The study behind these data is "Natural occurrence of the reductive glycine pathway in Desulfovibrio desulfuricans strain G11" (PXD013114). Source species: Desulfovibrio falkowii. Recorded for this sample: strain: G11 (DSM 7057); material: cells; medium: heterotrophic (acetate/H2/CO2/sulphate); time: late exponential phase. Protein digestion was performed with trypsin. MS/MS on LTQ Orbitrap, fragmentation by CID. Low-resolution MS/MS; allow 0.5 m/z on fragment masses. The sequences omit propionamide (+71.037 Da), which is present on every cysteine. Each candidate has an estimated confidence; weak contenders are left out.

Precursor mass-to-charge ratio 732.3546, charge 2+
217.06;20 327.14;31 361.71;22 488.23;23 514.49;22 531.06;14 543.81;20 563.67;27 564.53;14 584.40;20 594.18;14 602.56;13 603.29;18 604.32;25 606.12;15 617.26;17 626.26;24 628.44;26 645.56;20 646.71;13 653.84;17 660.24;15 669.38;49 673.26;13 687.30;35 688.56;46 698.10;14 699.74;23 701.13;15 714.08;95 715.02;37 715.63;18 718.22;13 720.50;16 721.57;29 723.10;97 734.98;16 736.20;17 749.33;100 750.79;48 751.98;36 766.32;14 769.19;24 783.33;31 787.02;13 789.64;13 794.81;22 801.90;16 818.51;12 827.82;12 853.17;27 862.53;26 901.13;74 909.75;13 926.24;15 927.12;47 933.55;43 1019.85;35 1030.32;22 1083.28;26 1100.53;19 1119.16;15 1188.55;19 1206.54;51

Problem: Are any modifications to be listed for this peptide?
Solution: No, nothing to report.

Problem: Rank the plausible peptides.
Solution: SGLSDAALWEASEK [99%]

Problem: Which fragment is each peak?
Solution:
y6	749.33
y7	862.53
y8	933.55
y11	1206.54
b6	531.06
b10	1030.32
b12	1188.55
b4-H2O	327.14
b7-H2O	584.40
precursor-H2O 2+	723.10

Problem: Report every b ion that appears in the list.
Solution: b6, b10 and b12.